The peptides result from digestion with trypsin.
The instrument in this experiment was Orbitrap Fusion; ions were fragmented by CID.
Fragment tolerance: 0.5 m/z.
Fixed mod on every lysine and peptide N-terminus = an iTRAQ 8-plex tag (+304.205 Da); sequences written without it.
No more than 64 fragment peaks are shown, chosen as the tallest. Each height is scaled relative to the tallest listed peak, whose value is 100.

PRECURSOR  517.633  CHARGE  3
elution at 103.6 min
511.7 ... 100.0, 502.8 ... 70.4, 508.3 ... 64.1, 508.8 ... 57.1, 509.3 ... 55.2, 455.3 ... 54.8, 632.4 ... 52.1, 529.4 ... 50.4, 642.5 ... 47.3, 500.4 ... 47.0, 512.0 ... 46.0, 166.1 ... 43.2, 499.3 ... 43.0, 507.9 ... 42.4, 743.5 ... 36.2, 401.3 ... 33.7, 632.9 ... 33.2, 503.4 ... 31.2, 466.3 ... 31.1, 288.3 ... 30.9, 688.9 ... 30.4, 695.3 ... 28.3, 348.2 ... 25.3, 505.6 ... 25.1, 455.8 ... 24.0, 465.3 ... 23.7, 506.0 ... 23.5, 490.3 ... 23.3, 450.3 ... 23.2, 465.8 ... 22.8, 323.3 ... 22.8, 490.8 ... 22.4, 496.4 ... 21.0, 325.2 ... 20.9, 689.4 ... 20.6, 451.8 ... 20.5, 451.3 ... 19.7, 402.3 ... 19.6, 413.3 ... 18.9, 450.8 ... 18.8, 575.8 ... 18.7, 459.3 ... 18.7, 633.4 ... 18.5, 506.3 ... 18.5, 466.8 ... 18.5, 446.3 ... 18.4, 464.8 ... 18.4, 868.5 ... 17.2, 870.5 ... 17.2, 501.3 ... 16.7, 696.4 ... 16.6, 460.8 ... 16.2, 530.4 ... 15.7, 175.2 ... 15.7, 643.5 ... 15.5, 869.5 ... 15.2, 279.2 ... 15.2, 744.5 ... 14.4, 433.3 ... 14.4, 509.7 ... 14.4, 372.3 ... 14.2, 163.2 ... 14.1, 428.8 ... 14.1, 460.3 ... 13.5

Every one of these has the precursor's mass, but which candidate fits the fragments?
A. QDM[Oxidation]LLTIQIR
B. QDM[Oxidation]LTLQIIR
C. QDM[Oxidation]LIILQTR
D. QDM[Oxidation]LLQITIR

Candidate B: QDM[Oxidation]LTLQIIR. Matched fragment ions of the b and y series: 8 for A, 10 for B, 6 for C and 7 for D.

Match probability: 0.99
Annotated peaks:
175.2 → y1
288.3 → y2
372.3 → y6^2
401.3 → y3
428.8 → y7^2
433.3 → b1
446.3 → b5-H2O^2
455.3 → b5^2
529.4 → y4
530.4 → y4 isotope
575.8 → b7^2
632.4 → b8^2
642.5 → y5
643.5 → y5 isotope
688.9 → b9^2
695.3 → b3
696.4 → b3 isotope
743.5 → y6
744.5 → y6 isotope